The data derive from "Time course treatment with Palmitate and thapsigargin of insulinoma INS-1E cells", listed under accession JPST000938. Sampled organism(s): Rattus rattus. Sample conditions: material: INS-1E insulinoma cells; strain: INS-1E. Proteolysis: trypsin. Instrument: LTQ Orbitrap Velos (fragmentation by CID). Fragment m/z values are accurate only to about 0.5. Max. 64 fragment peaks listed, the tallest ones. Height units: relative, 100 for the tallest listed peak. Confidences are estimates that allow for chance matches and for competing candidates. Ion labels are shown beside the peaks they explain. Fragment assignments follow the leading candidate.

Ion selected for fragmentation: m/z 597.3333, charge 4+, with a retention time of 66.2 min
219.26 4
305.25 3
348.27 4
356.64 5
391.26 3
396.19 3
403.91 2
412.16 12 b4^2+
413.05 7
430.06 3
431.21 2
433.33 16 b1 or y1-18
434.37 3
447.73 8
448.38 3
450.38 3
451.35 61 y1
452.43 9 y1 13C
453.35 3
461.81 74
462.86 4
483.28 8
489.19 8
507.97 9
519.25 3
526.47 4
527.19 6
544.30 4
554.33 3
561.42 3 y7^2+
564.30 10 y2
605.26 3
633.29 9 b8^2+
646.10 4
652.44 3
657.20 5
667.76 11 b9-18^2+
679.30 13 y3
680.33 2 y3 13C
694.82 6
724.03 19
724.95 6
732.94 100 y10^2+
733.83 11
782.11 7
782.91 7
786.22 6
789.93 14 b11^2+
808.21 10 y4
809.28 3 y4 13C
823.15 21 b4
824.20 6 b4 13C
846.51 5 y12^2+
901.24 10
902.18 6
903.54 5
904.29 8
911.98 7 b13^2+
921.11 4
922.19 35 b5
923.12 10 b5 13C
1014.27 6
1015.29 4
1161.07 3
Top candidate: [iTRAQ8plex]-QM[Oxidation]DQVPFVSLIEDLK[iTRAQ8plex]
Probability correct: 0.99
Modifications: an iTRAQ 8-plex tag on the N-terminus, oxidation on M2 and an iTRAQ 8-plex tag on K15; Monoisotopic mass: 2385.3075 Da; Protein: Kinectin 1 (Ktn1, A0A8I6A4W2); Position in protein: 788-802; Observed mass: 2385.304 Da